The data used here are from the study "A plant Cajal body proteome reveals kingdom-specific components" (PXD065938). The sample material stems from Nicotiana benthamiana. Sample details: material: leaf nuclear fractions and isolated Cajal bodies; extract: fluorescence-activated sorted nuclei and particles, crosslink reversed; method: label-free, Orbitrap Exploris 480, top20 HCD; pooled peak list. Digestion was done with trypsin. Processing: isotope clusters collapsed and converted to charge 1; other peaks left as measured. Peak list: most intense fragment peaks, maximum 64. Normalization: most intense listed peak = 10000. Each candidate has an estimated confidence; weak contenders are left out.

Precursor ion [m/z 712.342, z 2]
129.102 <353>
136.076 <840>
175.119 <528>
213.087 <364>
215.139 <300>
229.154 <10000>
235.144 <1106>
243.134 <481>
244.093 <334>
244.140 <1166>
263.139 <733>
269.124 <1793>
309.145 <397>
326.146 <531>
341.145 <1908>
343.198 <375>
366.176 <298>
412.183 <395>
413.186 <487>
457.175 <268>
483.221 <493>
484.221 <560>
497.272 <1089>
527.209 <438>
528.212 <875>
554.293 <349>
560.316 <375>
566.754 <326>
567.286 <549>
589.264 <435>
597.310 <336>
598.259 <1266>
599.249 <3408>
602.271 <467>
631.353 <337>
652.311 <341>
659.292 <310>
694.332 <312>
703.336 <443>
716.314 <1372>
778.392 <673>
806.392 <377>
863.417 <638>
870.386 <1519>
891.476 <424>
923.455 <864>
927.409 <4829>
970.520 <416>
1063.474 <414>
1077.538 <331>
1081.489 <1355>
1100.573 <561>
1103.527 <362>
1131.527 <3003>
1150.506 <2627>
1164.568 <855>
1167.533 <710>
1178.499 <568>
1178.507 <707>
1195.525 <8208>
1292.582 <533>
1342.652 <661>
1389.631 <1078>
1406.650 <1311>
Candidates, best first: {"RSPGGM(+15.99)GGPGGPGNPL": 0.55, "RSP(+15.99)GGMGGPGGPGNPL": 0.45}
The peaks do not settle the modification site.
Interpreted peaks under the best match: y2 229.154, b2 244.140, int. PGN 269.124, int. GPGN 326.146, y3 343.198, int. PGNP 366.176, y5 497.272, y6 554.293, b14-H2O(2+) 589.264, b6 602.271, b8-CH4SO 652.311, b7 659.292, prec-H2O(2+) 703.336, b8 716.314, b10-CH4SO 806.392, b10 870.386, b11 927.409, b13-H2O 1063.474, b13 1081.489, b14-CH4SO 1131.527, a14 1167.533, b14-NH3 1178.499, b14 1195.525, b15 1292.582